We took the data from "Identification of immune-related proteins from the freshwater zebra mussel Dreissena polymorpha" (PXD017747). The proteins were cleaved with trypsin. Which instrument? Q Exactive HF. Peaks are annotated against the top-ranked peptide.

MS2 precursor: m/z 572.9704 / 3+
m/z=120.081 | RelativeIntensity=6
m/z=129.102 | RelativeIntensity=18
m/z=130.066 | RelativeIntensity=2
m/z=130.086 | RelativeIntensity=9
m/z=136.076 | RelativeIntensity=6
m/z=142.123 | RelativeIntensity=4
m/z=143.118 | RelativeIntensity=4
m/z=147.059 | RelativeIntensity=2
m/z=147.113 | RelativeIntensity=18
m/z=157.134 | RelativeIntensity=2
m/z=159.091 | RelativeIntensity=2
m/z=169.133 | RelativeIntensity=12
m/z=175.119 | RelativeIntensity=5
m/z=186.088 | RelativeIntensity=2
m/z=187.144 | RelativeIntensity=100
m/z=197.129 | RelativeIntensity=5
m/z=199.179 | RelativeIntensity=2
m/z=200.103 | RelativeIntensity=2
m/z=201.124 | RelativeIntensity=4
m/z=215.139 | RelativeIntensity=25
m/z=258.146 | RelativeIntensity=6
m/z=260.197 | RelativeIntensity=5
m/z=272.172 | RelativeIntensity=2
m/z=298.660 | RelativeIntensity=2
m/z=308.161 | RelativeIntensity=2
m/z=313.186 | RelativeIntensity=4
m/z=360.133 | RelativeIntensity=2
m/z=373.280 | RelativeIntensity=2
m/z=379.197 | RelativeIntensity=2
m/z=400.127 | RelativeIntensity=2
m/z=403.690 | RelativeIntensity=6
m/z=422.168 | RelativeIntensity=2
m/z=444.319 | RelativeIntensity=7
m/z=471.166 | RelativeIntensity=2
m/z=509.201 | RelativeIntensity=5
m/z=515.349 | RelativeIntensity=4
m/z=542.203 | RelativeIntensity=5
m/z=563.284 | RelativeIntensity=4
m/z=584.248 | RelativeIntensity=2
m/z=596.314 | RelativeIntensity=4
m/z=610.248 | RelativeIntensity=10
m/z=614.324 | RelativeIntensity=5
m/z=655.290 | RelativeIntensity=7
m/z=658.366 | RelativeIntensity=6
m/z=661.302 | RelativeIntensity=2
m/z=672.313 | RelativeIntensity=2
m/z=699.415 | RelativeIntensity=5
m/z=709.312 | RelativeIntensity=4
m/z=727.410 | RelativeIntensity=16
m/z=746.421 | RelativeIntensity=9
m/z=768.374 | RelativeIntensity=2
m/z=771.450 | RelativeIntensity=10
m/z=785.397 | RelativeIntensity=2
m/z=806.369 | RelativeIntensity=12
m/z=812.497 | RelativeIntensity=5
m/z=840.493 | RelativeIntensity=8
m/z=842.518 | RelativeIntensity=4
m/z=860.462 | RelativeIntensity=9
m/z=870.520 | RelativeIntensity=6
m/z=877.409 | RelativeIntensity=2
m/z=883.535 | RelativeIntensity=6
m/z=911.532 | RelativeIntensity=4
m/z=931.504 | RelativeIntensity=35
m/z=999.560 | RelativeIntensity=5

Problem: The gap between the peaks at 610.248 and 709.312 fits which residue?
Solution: Delta = 99.064; match: valine (V) (residue mass 99.068).

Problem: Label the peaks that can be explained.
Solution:
- 147.113: y1 +K
- 422.168: y3 +C(+57.02)D
- 509.201: y4 +S
- 610.248: y5 +T
- 709.312: y6 +V
- 806.369: y7 +P
- 403.690: y7^2
- 877.409: y8 +A
- 614.324: b5
- 727.410: b6 +L
- 840.493: b7 +L
- 911.532: b8 +A
- 129.102: y1-H2O
- 130.086: y1-NH3
- 596.314: b5-H2O
- 298.660: b5-H2O^2
- 699.415: a6
- 812.497: a7
- 883.535: a8

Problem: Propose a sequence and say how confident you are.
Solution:
1) RQEVTLLAPVTSC(+57.02)DK - 99%

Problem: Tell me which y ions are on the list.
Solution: y1, y3, y4, y5, y6, y7 and y8.

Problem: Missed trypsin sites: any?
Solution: The enzyme failed to cut after R1, giving a count of 1.